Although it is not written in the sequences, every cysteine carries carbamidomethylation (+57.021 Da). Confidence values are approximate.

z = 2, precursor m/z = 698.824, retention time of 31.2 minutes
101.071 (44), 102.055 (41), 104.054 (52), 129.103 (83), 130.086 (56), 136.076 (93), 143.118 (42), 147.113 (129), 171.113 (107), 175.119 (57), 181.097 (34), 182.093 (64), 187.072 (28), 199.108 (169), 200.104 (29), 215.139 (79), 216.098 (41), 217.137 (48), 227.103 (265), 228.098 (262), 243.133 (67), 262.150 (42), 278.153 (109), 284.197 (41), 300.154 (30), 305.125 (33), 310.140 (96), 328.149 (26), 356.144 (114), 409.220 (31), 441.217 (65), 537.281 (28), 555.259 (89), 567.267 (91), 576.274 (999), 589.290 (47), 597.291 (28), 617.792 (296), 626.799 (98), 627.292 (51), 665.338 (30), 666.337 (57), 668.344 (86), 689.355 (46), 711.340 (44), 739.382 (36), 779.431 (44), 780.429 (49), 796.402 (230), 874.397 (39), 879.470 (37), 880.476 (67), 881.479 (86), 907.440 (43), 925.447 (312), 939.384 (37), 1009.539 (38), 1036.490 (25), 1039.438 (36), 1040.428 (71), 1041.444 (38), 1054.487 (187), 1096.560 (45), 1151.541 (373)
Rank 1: GSTPEEGALNYMK
Confidence: 0.99
Close rivals: none in contention
Modifications: none; Chemical formula: C59H93N15O22S; Explained intensity: 73%; Protein match: Uncharacterized protein (PSYICH_LOCUS1980, A0A9P0G516); Residues: 110-122; Protein's organism: Psylliodes chrysocephalus; Precursor neutral mass: 1395.633 Da; Stretches of unproven order: G1-S2
Explained peaks: {"y1+": 147.113, "y2+": 278.153, "y3+": 441.217, "y4+": 555.259, "y5+": 668.344, "y6+": 739.382, "y7+": 796.402, "y8+": 925.447, "y9+": 1054.487, "y10+": 1151.541, "y10++": 576.274, "y11++": 626.799, "y1-H2O+": 129.103, "y1-NH3+": 130.086, "y8-H2O+": 907.440, "y10-H2O++": 567.267, "y11-H2O++": 617.792, "b3-H2O+": 228.098, "internal TP-H2O": 181.097, "internal EG": 187.072, "internal TP": 199.108, "internal PE": 227.103, "internal TPE-H2O": 310.140, "internal TPE": 328.149, "internal PEE": 356.144, "internal PEEGAL": 597.291, "immonium E": 102.055, "immonium M": 104.054, "immonium Y": 136.076}
Probable second peptide in the scan: LGESQTLQQFSR (2+), giving b2+ 171.113, y1+ 175.119, y2+ 262.150, b3+ 300.154, y3+ 409.220, y4+ 537.281, y5+ 665.338, y7+ 879.470

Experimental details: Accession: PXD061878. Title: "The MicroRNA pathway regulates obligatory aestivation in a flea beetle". Source species: Psylliodes chrysocephalus. Sample details: material: whole body, adult females (pool of 4). Protease for the digest: trypsin. The fragmentation method was HCD, and the measurements were made on Q Exactive.